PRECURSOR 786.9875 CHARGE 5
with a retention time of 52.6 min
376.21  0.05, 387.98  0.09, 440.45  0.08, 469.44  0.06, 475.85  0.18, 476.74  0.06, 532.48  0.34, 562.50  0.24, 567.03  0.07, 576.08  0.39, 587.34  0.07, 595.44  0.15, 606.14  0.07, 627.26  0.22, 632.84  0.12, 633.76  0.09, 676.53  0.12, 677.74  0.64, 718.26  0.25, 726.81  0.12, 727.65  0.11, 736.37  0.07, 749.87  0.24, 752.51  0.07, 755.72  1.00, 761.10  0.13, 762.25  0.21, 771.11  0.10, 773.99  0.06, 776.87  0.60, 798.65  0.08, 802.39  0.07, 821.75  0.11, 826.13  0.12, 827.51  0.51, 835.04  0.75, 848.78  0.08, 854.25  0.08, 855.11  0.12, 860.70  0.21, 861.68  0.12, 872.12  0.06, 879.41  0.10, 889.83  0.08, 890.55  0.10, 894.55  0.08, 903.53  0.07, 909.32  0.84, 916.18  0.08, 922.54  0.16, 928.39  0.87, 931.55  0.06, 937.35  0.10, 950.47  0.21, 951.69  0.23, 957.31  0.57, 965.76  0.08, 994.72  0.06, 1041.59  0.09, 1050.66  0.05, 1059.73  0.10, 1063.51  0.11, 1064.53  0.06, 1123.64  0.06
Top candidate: (tmt)-VNGSYEALSGGSTSEGFEDFTGGVTEWYELRK(tmt) [very strong, 99%]
Modifications: a TMT 6/10/11-plex tag on the N-terminus and a TMT 6/10/11-plex tag on K32
Chemical formula: C169[13C]8H262N40[15N]2O59
Calculated mass: 3929.9001 Da
Mass error: +0.2 ppm
Matched intensity: 21%
Backbone bonds with an ion: 11 of 31
Taxon: Homo sapiens
Measured neutral mass: 3929.901 Da
Annotation:
376.21  0.05 y1, 387.98  0.09 y4²⁺, 440.45  0.08 ?, 469.44  0.06 y5²⁺, 475.85  0.18 ?, 476.74  0.06 ?, 532.48  0.34 y2, 562.50  0.24 y6²⁺, 567.03  0.07 ?, 576.08  0.39 ?, 587.34  0.07 b4, 595.44  0.15 ?, 606.14  0.07 ?, 627.26  0.22 ?, 632.84  0.12 ?, 633.76  0.09 ?, 676.53  0.12 ?, 677.74  0.64 y8²⁺, 718.26  0.25 ?, 726.81  0.12 ?, 727.65  0.11 ?, 736.37  0.07 ?, 749.87  0.24 ?, 752.51  0.07 ?, 755.72  1.00 ?, 761.10  0.13 ?, 762.25  0.21 ?, 771.11  0.10 ?, 773.99  0.06 ?, 776.87  0.60 ?, 798.65  0.08 ?, 802.39  0.07 ?, 821.75  0.11 ?, 826.13  0.12 ?, 827.51  0.51 y19³⁺, 835.04  0.75 ?, 848.78  0.08 ?, 854.25  0.08 ?, 855.11  0.12 ?, 860.70  0.21 ?, 861.68  0.12 ?, 872.12  0.06 ?, 879.41  0.10 b6, 889.83  0.08 ?, 890.55  0.10 ?, 894.55  0.08 ?, 903.53  0.07 ?, 909.32  0.84 ?, 916.18  0.08 ?, 922.54  0.16 ?, 928.39  0.87 ?, 931.55  0.06 ?, 937.35  0.10 b17²⁺ or y5, 950.47  0.21 b7, 951.69  0.23 ?, 957.31  0.57 ?, 965.76  0.08 ?, 994.72  0.06 y25³⁺, 1041.59  0.09 ?, 1050.66  0.05 ?, 1059.73  0.10 ?, 1063.51  0.11 b8, 1064.53  0.06 b8 iso1, 1123.64  0.06 ?

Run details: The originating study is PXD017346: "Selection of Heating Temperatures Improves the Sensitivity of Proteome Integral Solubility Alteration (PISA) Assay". The analysed material came from Homo sapiens. The sample: material: cell line lysate. The digesting enzyme was trypsin. For these measurements the instrument was Orbitrap Fusion and fragmentation was done by CID. MS2 resolution: low (0.5 m/z tolerance).